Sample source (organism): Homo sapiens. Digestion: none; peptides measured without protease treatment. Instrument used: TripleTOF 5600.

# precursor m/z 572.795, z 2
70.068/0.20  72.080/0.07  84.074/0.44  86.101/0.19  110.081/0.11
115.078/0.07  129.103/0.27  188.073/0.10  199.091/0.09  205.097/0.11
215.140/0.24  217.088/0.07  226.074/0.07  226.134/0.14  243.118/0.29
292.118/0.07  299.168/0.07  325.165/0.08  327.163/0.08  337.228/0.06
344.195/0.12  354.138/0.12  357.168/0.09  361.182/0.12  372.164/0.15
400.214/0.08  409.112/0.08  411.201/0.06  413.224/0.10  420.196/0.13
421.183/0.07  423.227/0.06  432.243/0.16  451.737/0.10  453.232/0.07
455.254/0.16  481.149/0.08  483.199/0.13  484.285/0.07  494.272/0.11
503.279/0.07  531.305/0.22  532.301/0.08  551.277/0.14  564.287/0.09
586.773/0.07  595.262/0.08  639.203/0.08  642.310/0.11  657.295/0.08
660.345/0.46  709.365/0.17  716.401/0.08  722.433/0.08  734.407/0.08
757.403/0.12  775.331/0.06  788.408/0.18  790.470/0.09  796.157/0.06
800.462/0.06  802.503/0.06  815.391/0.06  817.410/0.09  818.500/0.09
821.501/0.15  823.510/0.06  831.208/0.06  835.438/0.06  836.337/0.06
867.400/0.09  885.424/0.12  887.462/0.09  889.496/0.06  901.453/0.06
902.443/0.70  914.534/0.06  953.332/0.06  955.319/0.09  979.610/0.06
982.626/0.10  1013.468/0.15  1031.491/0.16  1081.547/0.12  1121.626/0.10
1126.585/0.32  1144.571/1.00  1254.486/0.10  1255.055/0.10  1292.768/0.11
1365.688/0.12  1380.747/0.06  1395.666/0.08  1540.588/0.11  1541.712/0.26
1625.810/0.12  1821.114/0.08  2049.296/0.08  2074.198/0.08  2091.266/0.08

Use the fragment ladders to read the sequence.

Precursor record: m/z 572.795 | charge 2+ | neutral mass 1143.575 Da.

Reading from the C-terminal end, the y series starts at water plus a proton (19.018):
y1 205.097: +186.079 = W
y3 432.243: +227.146 = a gap consistent with A + R, or K + V, or L/I + N, or Q + V
y4 531.305: +99.062 = V
y5 660.345: +129.040 = E
y6 788.408: +128.063 = Q
y7 902.443: +114.035 = N
y8 1031.491: +129.048 = E
MH+ exceeds the last y ion by 113.09, corresponding to L/I

Partial sequence: LENQEV[gap 227.146]W. L = Leu or Ile.

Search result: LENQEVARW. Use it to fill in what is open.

227.146: AR, 227.138 by calculation
Calculated mass 1143.567 Da; observed 1143.575 Da.

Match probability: 0.99
Peak labels: 205.097 y1; 432.243 y3; 531.305 y4; 660.345 y5; 788.408 y6; 902.443 y7; 1031.491 y8; 885.424 y7-NH3; 1013.468 y8-H2O; 215.140 a2; 564.287 precursor-NH3++; 1144.571 precursor; 72.080 V immonium